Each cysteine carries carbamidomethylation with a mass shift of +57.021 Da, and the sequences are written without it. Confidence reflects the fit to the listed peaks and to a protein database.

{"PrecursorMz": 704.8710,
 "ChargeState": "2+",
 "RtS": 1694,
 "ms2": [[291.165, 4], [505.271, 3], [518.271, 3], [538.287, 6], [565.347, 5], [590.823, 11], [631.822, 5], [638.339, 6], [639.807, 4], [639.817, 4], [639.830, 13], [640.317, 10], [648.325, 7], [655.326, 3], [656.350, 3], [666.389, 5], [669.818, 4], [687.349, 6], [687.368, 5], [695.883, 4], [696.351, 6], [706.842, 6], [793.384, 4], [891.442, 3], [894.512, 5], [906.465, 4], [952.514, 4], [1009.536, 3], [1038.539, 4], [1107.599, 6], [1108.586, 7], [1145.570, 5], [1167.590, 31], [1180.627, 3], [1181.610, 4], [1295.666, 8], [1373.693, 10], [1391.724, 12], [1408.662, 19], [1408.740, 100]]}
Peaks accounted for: 538.287 -> y4, 631.822 -> b11^2, 639.817 -> y11-NH3^2, 648.325 -> y11^2, 666.389 -> y5, 696.351 -> precursor-NH3^2, 1038.539 -> y9, 1167.590 -> y10, 1295.666 -> y11, 1408.740 -> precursor
Peptide candidates:
- IQESGVQ(deam)KYIDK | 0.95
PTMs: deamidation on Q7
Calculated mass: 1407.7246 Da
Precursor error: +2.0 ppm
Bond coverage: 6 of 11
Measured neutral mass: 1407.727 Da
Residues the ladder does not order: S4-Q7, Y9-D11

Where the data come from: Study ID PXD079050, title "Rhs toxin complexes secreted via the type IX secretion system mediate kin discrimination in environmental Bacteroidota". organism=Chryseobacterium nematophagum. Recorded for this sample: material: culture supernatant (secreted proteins); genotype: wild type; time: overnight culture; extract: TCA precipitation. The enzyme used for digestion was trypsin. Note that the instrument was timsTOF HT.